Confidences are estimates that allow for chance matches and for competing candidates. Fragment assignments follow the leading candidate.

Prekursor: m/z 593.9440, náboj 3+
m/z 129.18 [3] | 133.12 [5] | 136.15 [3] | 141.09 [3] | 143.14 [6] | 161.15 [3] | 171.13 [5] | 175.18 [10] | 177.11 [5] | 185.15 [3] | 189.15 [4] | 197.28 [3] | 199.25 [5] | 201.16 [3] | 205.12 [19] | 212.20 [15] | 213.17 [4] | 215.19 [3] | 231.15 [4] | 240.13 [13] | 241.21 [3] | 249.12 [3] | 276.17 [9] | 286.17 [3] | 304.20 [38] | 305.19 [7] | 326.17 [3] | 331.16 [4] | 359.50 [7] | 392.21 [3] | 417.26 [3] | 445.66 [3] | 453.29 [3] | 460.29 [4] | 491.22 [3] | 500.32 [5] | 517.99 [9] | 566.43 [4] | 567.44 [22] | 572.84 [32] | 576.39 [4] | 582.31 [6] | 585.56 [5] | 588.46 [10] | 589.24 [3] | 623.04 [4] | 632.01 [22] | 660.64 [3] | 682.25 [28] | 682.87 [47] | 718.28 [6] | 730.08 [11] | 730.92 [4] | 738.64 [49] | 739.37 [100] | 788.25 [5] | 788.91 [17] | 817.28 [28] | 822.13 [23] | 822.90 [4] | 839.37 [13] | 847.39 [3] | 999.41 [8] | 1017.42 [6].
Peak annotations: 738.64 b13++ or y12++; 304.20 y2 or b3; 817.28 y14++; 682.25 y11++; 567.44 y9++; 632.01 y10++; 205.12 b2; 730.08 b13-H2O++ or y12-H2O++; 175.18 y1; 276.17 a3; 517.99 y8++; 500.32 b5-H2O; 177.11 a2; 460.29 y3
Suggested sequence: M(+15.99)GVLTEVSNDEERER
Conf.: confident, 99%
Elemental formula: C70H118N22O30S
Mass error: -0.2 ppm
Intensity explained: 37%
Bonds covered: 8 of 14
Stretches of unproven order: V3-L4, S8-E12, R13-E14

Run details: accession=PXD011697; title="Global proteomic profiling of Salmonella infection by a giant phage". The sample was sourced from Salmonella phage SPN3US. Recorded for this sample: material: cells; medium: M9CA medium with glucose. The digesting enzyme was trypsin. The instrument in this experiment was Orbitrap Fusion Lumos. Fragment m/z values are accurate only to about 0.5.